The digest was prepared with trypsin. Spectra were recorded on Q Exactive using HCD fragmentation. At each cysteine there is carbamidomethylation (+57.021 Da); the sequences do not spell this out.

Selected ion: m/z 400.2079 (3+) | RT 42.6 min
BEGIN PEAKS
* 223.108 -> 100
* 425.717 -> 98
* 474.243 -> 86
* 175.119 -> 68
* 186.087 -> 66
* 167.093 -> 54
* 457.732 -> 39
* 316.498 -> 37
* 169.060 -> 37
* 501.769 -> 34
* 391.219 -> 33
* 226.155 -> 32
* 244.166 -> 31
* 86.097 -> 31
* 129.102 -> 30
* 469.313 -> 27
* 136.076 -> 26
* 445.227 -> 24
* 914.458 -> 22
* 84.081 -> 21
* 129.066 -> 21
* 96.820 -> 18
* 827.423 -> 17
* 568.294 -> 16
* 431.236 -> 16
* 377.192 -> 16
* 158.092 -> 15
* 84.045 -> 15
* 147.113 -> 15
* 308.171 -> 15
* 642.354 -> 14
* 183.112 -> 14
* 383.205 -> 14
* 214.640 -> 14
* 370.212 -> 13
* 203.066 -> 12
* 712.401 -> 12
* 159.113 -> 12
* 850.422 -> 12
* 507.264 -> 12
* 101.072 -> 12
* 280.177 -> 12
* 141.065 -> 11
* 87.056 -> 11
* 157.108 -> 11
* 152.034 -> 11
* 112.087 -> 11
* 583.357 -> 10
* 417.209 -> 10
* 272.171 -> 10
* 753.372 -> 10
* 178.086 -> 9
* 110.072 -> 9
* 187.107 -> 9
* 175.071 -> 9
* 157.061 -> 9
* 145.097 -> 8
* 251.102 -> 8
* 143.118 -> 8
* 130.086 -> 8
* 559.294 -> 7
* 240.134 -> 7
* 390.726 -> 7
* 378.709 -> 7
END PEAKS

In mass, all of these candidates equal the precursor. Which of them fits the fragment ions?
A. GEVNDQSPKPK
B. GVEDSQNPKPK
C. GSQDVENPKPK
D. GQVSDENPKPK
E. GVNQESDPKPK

Choice D, GQVSDENPKPK. b and y ions matched: 3 for A, 4 for B, 5 for C, 10 for D and 3 for E.

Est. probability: 0.99
Identified fragments: 84.05 -> E-H2O immonium | 84.08 -> K-NH3 immonium | 87.06 -> N immonium | 101.07 -> Q immonium | 129.10 -> y1-H2O | 130.09 -> y1-NH3 | 147.11 -> y1 | 158.09 -> a2 | 169.06 -> b2-NH3 | 186.09 -> b2 | 226.16 -> y2-H2O | 244.17 -> y2 | 457.73 -> y8²⁺ | 469.31 -> y4 | 507.26 -> y9²⁺ | 583.36 -> y5 | 712.40 -> y6 | 827.42 -> y7 | 914.46 -> y8
Apparently also in the isolation window: SYPPGQHGQAR, 3+, precursor 399.86. Ions: 175.12 -> y1 | 251.10 -> b2 | 431.24 -> y4 | 568.29 -> y5 | 753.37 -> y7 | 850.42 -> y8